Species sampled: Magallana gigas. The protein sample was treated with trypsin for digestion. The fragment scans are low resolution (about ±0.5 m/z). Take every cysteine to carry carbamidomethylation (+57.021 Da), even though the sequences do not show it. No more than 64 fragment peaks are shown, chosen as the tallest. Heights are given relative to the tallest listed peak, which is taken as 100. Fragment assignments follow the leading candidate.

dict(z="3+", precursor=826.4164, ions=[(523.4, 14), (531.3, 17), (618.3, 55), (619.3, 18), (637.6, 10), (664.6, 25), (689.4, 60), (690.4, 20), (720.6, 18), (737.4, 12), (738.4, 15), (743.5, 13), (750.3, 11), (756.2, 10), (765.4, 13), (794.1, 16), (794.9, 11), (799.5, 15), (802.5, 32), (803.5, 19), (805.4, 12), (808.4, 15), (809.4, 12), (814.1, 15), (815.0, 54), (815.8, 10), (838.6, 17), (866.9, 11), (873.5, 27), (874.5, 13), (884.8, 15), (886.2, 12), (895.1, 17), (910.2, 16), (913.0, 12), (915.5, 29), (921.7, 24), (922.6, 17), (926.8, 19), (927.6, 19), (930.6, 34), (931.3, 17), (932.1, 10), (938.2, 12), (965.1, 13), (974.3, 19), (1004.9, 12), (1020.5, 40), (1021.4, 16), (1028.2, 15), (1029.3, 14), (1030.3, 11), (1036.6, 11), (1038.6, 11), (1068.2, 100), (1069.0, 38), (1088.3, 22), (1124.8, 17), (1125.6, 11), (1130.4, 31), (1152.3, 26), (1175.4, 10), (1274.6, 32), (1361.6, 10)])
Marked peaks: y(4) 531.3 | y(5) +S 618.3 | y(6) +A 689.4 | y(7) +L 802.5 | y(8) +A 873.5 | y(9) +M(+15.99) 1020.5 | y(19)^2+ 1068.2 | y(20)^2+ +L 1124.8 | y(21)^2+ +T 1175.4 | b(15)^2+ 838.6 | b(16)^2+ +L 895.1 | b(17)^2+ +A 930.6 | b(18)^2+ +S 974.3 | b(19)^2+ +E 1038.6 | b(20)^2+ +V 1088.3 | b(21)^2+ +Q 1152.3 | b(7)-H2O 737.4 | b(7)-NH3 738.4 | b(18)-H2O^2+ 965.1 | y(5) iso1 619.3 | y(6) iso1 690.4 | y(7) iso1 803.5 | y(8) iso1 874.5 | y(9) iso1 1021.4
Interpretation: QTLPEADKEFNAIM(+15.99)ALASEVQR [99%]
Modified residues: oxidation on M14 | Theoretical neutral mass: 2476.2268 Da | Precursor mass error: +0.2 ppm | Explained intensity: 49% | Bond coverage: 12 of 21 | Protein: Alpha-actinin, sarcomeric (CGI_10003110, K1RH58) | Position in protein: 545-566 | Observed mass: 2476.227 Da | Residues the ladder does not order: P4-I13